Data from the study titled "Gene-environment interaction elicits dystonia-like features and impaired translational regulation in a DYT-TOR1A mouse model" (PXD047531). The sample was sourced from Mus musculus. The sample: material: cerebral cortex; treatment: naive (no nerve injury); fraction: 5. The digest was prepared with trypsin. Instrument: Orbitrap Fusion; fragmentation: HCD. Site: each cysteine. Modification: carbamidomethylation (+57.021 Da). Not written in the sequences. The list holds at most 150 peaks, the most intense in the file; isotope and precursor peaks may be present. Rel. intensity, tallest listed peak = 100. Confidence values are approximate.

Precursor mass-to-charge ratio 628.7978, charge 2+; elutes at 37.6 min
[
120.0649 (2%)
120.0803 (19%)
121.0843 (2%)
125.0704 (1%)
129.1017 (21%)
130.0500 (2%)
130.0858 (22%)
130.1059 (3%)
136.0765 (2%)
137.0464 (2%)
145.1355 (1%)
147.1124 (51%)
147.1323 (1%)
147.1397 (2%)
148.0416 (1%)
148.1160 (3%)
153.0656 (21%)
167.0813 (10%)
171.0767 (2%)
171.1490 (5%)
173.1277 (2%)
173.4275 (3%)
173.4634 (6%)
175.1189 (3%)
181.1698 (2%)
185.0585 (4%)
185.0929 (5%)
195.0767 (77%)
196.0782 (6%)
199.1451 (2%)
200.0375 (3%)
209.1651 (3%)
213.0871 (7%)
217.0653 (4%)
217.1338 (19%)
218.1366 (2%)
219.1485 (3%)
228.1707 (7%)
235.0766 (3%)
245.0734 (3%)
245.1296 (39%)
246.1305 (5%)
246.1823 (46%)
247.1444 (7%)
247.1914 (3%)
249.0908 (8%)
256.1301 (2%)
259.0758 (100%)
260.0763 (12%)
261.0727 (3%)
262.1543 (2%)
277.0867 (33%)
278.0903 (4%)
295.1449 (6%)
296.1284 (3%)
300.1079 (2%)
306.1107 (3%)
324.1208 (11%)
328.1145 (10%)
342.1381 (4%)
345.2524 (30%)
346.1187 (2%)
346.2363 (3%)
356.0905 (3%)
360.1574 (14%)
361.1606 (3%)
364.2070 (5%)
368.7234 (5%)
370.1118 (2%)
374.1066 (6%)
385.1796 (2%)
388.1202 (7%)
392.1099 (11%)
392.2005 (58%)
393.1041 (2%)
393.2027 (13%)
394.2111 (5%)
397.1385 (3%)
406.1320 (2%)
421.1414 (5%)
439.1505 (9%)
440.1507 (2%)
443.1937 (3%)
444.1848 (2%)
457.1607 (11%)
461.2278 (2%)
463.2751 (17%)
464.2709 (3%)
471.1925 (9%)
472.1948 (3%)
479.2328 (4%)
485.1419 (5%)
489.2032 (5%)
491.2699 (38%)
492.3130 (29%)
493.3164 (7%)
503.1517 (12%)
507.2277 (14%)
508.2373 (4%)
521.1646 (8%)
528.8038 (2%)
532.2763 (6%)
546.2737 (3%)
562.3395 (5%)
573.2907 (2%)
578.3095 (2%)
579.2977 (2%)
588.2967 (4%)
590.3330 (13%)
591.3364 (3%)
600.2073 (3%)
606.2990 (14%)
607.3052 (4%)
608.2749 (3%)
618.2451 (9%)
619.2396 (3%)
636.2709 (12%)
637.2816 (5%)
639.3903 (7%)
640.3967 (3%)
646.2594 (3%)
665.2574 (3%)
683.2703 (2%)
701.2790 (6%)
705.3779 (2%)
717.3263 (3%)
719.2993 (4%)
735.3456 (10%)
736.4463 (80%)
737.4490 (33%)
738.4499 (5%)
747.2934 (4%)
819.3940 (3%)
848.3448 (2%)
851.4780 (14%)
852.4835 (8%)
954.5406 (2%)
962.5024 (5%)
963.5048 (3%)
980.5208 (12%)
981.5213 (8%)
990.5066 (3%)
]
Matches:
#1 (ac)-SM(ox)EDPFFVVK (99%)
Elemental formula: C58H85N11O18S; Mass error: +1.2 ppm; Intensity explained: 67%; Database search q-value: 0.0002; Precursor neutral mass: 1255.581 Da
Annotated peaks: 259.0758: b2-H2O; 736.4463: y6; 392.2005: int. PFF; 147.1124: y1; 246.1823: y2; 245.1296: int. PF; 491.2699: int. PFFV; 277.0867: b2; 737.4490: y6 isotope; 345.2524: y3; 492.3130: y4; 130.0858: y1-NH3; 129.1017: y1-H2O; 120.0803: immonium F; 217.1338: int. PF-CO; 507.2277: int. DPFF; 360.1574: int. DPF; 851.4780: y7; 590.3330: int. PFFVV; 393.2027: int. PFF isotope; 260.0763: b2-H2O isotope; 503.1517: b4-H2O; 980.5208: y8; 457.1607: b4-CH4SO; 521.1646: b4; 981.5213: y8 isotope; 852.4835: y7 isotope; 249.0908: a2; 213.0871: b2-CH4SO; 247.1444: int. FV; 639.3903: y5; 388.1202: b3-H2O; 493.3164: y4 isotope; 228.1707: y2-H2O; 701.2790: b6-CH4SO; 295.1449: int. FF; 962.5024: y8-H2O; 489.2032: int. EDPF; 738.4499: y6 2nd isotope; 368.7234: y6++; 171.1490: int. VV-CO; 246.1305: int. PF isotope; 278.0903: b2 isotope; 361.1606: int. DPF isotope; 963.5048: y8-H2O isotope; 219.1485: int. FV-CO; 600.2073: b5-H2O; 591.3364: int. PFFVV isotope; 640.3967: y5 isotope; 130.1059: y1-H2O isotope; 130.0500: b1; 848.3448: b7-CH4SO; 406.1320: b3; 121.0843: immonium F isotope; 199.1451: int. VV; 218.1366: int. PF-CO isotope